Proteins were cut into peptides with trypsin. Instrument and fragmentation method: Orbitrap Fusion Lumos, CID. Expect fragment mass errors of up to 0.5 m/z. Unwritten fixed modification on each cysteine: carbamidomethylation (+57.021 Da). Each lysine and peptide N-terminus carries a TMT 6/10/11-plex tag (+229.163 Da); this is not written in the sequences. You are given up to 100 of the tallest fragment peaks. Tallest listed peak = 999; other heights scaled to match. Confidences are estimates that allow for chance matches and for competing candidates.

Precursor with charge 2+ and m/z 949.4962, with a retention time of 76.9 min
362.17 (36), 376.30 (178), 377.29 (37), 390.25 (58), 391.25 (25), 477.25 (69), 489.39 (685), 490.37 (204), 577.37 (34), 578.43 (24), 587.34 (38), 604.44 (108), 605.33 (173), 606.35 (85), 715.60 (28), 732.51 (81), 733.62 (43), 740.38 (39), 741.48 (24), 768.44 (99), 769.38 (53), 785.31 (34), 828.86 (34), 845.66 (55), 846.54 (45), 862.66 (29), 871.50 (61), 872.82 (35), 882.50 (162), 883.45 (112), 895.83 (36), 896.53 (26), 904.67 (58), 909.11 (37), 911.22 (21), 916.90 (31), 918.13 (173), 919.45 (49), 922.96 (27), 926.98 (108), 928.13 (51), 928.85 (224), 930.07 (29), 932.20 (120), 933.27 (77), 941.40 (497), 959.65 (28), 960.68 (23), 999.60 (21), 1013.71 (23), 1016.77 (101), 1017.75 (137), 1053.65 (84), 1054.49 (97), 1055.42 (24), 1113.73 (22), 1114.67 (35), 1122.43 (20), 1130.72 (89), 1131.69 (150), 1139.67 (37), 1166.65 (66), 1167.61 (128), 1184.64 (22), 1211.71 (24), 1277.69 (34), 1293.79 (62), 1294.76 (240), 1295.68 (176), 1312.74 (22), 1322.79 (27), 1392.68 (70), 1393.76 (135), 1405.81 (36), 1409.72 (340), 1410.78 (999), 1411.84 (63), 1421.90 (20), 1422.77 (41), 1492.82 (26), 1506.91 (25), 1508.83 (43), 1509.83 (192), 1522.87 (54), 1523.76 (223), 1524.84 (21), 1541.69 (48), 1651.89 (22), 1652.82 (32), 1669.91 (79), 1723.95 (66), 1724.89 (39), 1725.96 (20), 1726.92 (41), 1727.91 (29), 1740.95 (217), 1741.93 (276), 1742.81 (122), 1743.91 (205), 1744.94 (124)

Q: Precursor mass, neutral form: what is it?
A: In daltons, 1896.978, from (m/z − 1.00728) × 2.

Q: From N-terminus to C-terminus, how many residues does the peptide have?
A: It has 12 residues.

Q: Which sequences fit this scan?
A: CSQYNGNLQDLK
Reliability: almost certain, 99%

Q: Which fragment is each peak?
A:
362.17  a_1
376.30  y_1
377.29  y_1 isotope
390.25  b_1
477.25  b_2
489.39  y_2
490.37  y_2 isotope
577.37  a_3
587.34  b_3-H2O
604.44  y_3
605.33  b_3
606.35  b_3 isotope
732.51  y_4
733.62  y_4 isotope
740.38  a_4
768.44  b_4
769.38  b_4 isotope
845.66  y_5
882.50  b_5
883.45  b_5 isotope
941.40  p-NH3++
959.65  y_6
999.60  y_7-NH3
1016.77  y_7
1053.65  b_7
1113.73  y_8-NH3
1130.72  y_8
1166.65  b_8
1277.69  b_9-NH3
1293.79  y_9
1294.76  b_9
1295.68  b_9 isotope
1392.68  b_10-NH3
1409.72  b_10
1421.90  y_10
1508.83  y_11
1522.87  b_11

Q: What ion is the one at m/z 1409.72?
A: The peak at m/z 1409.72 is b_10: the first 10 residues (CSQYNGNLQD), charge 1+.

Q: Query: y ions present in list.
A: y1, y2, y3, y4, y5, y6, y7, y8, y9, y10 and y11.